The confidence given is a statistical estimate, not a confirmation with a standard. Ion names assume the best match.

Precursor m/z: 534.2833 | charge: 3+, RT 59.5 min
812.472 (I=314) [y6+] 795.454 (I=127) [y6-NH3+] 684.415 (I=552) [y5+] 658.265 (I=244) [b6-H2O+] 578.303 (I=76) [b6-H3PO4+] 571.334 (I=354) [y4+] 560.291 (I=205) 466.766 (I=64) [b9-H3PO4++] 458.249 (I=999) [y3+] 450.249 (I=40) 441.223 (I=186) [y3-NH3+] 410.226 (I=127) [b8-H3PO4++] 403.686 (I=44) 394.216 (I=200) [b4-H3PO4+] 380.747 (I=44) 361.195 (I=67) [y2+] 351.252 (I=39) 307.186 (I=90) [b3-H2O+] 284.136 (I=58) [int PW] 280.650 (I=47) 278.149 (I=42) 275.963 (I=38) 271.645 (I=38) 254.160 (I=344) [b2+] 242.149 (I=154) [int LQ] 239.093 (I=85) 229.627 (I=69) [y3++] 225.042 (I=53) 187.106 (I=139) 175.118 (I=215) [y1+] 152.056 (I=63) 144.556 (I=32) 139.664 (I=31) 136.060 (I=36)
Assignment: RPAS[+79.9663]PSLQLLPWR
Est. probability: 98%
Molecular formula: C70H114N21O20P; Calculated mass: 1599.8287 Da; Protein match: RelA-associated inhibitor (PPP1R13L, Q8WUF5); Residues: 277-289; Taxon: Homo sapiens; Order not fixed by the main ion series: R1-P2, A3-L7

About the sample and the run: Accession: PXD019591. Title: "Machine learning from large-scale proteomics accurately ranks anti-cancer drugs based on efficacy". The sample material stems from Homo sapiens. Sample details: material: cancer cell line. Digestion enzyme: trypsin. Which instrument? Q Exactive Plus.